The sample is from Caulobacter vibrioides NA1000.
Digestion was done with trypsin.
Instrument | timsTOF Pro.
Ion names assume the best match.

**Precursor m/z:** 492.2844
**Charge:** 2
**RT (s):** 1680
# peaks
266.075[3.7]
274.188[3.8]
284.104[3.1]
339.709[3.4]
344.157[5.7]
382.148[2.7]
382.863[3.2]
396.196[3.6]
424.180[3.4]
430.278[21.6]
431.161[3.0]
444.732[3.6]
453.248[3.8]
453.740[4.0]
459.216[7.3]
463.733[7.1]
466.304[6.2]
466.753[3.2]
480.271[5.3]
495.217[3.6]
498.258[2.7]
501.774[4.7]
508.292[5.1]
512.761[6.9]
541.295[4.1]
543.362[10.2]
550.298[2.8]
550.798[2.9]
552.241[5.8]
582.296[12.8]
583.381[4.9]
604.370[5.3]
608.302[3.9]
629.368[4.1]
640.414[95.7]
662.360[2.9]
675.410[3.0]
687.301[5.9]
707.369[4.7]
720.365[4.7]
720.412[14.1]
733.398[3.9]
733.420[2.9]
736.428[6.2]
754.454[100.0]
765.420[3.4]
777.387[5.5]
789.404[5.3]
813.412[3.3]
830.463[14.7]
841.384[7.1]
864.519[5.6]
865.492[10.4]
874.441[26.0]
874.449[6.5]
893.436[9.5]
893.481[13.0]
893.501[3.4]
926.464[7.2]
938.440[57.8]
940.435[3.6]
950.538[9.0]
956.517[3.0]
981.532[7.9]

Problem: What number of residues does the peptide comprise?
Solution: Its length is 9 residues.

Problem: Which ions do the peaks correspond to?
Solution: {"274.188": "y2", "344.157": "b3", "424.180": "b4-NH3", "430.278": "y4", "453.248": "int(QNPL)", "466.304": "int(PLGVV)", "543.362": "y5", "640.414": "y6", "754.454": "y7", "865.492": "y8-NH3"}

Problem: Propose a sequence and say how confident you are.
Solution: TQNPLGVVR
Certainty: 0.99